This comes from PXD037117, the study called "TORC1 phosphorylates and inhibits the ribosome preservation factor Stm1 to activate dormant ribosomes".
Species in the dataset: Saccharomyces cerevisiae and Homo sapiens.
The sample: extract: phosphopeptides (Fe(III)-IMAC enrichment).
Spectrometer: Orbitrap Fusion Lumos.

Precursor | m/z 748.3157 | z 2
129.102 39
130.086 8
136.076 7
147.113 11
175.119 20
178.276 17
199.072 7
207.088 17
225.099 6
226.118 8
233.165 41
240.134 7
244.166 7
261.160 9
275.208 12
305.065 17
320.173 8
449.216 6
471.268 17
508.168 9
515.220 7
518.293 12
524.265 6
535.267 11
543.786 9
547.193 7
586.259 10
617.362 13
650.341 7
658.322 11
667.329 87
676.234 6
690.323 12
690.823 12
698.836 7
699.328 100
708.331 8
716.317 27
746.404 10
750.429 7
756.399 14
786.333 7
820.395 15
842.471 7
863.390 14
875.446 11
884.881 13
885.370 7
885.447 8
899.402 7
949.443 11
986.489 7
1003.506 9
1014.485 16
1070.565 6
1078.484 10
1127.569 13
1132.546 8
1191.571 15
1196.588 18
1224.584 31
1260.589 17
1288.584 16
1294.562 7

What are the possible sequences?
HS(ph)LEEGLDM(ox)VNR
Conf.: 99%
Other contenders: -

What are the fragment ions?
175.119 (y1); 207.088 (b2-H3PO4); 305.065 (b2); 320.173 (b3-H3PO4); 449.216 (b4-H3PO4); 471.268 (y4-CH4SO); 535.267 (y4); 547.193 (b4); 676.234 (b5); 699.328 (prec-H3PO4^2+); 716.317 (prec-CH4SO^2+); 756.399 (y7-CH4SO); 820.395 (y7); 863.390 (b8-H3PO4); 885.447 (y8-CH4SO); 949.443 (y8); 1014.485 (y9-CH4SO); 1078.484 (y9); 1127.569 (y10-CH4SO); 1191.571 (y10); 1260.589 (y11-H3PO4); 1294.562 (y11-CH4SO)

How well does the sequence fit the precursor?
The mass error is -0.4 ppm, as the calculated m/z is 748.3160.